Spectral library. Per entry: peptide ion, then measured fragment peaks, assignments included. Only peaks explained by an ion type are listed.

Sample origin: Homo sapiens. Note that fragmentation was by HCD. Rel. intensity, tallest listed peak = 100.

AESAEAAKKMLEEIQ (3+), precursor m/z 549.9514
131.082 8 internal-SA-CO
159.077 10 internal-SA
173.093 89 a2+
200.141 5 internal-AK
201.088 62 b2+
270.110 9 b3-H2O+
272.125 5 internal-AEA
288.121 19 b3+
341.147 8 b4-H2O+
359.158 10 b4+
509.788 6 y8++
545.305 7 y9++
580.824 18 y10++
636.344 8 y11-H2O++
645.346 21 y11++
680.864 16 y12++
724.380 100 y13++
779.896 11 y14-H2O++
788.904 12 y14++
890.469 26 y7+
1018.565 15 y8+
1089.600 10 y9+
1160.640 5 y10+
Probability: 98%

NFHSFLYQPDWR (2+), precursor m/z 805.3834
110.072 43 imm. H
120.081 6 imm. F
175.119 14 y1+
225.099 14 internal-HS
234.124 10 a2+
361.199 100 y2+
381.168 29 b3-H2O+
382.156 7 b3-NH3+
399.178 25 b3+
485.253 7 internal-HSFL
486.209 12 b4+
556.252 7 y4-NH3+
573.280 26 y4+
615.271 9 b5-H2O+
633.272 6 b5+
665.821 14 y10-H2O++
674.827 27 y10++
701.338 14 y5+
746.359 14 b6+
796.379 10 parent-H2O++
796.868 13 parent-NH3++
864.400 33 y6+
909.432 6 b7+
977.485 26 y7+
1037.477 8 b8+
1124.556 34 y8+
1211.587 58 y9+
1249.555 6 b10+
1348.650 9 y10+
Probability: 99%

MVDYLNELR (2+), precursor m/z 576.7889
136.075 6 imm. Y
175.118 11 y1+
203.121 100 a2+
231.116 18 b2+
288.201 25 y2+
346.140 20 b3+
531.285 26 y4+
644.371 39 y5+
807.435 53 y6+
922.460 80 y7+
1021.523 5 y8+
Probability: 99%

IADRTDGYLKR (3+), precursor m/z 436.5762
112.088 2 imm. R-NH3
136.076 11 imm. Y
157.110 2 y1-H2O+
157.134 9 a2+
158.093 5 y1-NH3+
175.120 54 y1+
185.130 4 b2+
187.073 2 internal-AD
208.654 2 y3++
242.189 2 internal-LK
286.189 3 y2-NH3+
290.187 2 y4++
303.215 9 y2+
318.697 8 y5++
343.175 4 internal-ADR
373.185 6 internal-DRT
399.274 2 y3-NH3+
416.300 18 y3+
488.210 5 internal-DRTD
495.780 3 y8-H2O++
496.273 10 y8-NH3++
504.786 33 y8++
553.294 3 y9-H2O++
553.786 5 y9-NH3++
558.303 3 b10-H2O++
562.299 24 y9++
579.365 2 y4+
588.813 14 y10-H2O++
597.818 100 y10++
619.360 2 y5-NH3+
636.386 28 y5+
672.334 9 b6+
729.357 6 b7+
734.394 2 y6-NH3+
834.452 7 y7-H2O+
852.463 7 y7+
864.427 6 a8+
892.420 8 b8+
Probability: 99%

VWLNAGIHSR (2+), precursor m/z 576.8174
110.072 29 imm. H
129.066 7 internal-AG
158.092 9 y1-NH3+
159.091 47 imm. W
175.119 50 y1+
186.088 9 internal-NA
225.097 6 internal-HS
251.149 5 internal-IH
258.159 31 a2+
262.150 28 y2+
272.175 11 internal-WL-CO
286.155 54 b2+
300.170 8 internal-WL
399.208 58 y3+
569.316 99 y5+
640.353 87 y6+
737.369 25 y7-NH3+
754.392 100 y7+
867.476 86 y8+
Probability: 99%